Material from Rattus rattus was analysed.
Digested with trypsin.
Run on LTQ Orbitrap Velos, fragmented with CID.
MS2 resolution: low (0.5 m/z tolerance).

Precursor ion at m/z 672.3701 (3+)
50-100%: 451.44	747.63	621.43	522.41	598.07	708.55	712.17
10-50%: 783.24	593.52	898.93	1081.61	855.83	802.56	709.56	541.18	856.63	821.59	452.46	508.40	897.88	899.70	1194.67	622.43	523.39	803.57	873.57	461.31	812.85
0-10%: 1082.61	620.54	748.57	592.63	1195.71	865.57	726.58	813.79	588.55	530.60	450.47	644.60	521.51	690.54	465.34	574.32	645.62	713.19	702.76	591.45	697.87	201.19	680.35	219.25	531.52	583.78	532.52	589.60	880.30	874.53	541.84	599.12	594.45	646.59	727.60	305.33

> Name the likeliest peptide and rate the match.
[+304.2054]-C[+57.0215]GVPFTDLLDAAK[+304.2054], high

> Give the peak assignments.
451.44 (y1); 452.46 (y1 iso1); 465.34 (b1); 522.41 (y2); 523.39 (y2 iso1); 541.18 (b7^2+); 593.52 (y3); 594.45 (y3 iso1); 598.07 (b8^2+); 621.43 (b3); 622.43 (b3 iso1); 708.55 (y4); 709.56 (y4 iso1); 712.17 (b10^2+); 747.63 (y11^2+ or b11^2+); 783.24 (b12^2+); 821.59 (y5); 865.57 (b5); 1081.61 (b7); 1082.61 (b7 iso1); 1194.67 (b8); 1195.71 (b8 iso1)

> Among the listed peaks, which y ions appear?
y1, y2, y3, y4 and y5.

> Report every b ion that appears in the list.
b1, b3, b5, b7, b8, b10 and b12.